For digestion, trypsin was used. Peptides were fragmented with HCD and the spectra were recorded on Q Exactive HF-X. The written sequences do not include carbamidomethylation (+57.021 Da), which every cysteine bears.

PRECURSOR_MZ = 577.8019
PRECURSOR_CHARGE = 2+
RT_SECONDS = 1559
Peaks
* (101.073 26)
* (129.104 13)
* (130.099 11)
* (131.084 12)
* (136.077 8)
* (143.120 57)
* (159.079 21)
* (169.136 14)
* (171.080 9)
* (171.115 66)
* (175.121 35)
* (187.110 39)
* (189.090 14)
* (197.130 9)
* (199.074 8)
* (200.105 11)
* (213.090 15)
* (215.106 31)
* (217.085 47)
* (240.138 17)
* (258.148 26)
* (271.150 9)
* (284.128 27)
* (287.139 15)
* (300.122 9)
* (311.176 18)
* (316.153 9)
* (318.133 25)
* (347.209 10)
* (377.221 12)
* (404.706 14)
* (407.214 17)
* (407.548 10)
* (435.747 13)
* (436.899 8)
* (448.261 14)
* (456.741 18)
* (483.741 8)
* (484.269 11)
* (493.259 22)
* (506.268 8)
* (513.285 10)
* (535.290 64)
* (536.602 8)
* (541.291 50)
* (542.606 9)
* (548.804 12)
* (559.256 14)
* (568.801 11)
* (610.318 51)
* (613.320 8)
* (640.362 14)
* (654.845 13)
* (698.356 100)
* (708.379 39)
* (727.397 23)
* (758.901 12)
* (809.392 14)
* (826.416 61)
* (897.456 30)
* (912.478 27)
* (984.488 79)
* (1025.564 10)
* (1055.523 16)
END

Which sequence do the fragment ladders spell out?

Given a precursor m/z of 577.8019 and a charge of 2+, the neutral mass equals 1153.589 Da.

y-ion series, C-terminus onward, starting at 19.018 (water plus a proton):
y1 175.121: +156.103 = R
y3 377.221: +202.100 = perhaps T + T
y4 448.261: +71.040 = A
y5 535.290: +87.029 = S
y6 698.356: +163.066 = Y
y7 826.416: +128.060 = Q
y8 897.456: +71.040 = A
y9 984.488: +87.032 = S
y10 1055.523: +71.035 = A
The last y ion falls 99.07 short of MH+, which corresponds to V

Series: b; read from: N-terminus; start: a proton (1.007):
b2 171.115: +170.108 = a gap that may be A + V, or G + L/I (this step gives no order)
b3 258.148: +87.033 = S

So far the sequence reads VASAQYSA(202.100 Da)R, with masses in place of the unread parts.

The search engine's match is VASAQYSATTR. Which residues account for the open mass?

202.100 = TT (calculated 202.095)
Calculated mass 1153.573 Da; observed 1153.589 Da.

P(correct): 99%
Peak annotations:
ion	m/z
imm. Q	101.07
int(AS-CO)	131.08
imm. Y	136.08
a2	143.12
int(AS)	159.08
b2	171.12
y1	175.12
int(AQ)	200.11
b3-H2O	240.14
b3	258.15
int(SAQ)	287.14
b4-H2O	311.18
y3	377.22
y7-H2O(2+)	404.71
y4	448.26
y9-H2O(2+)	483.74
y5	535.29
prec-H2O(2+)	568.80
y6	698.36
y7-NH3	809.39
y7	826.42
y8	897.46
y9	984.49
y10	1055.52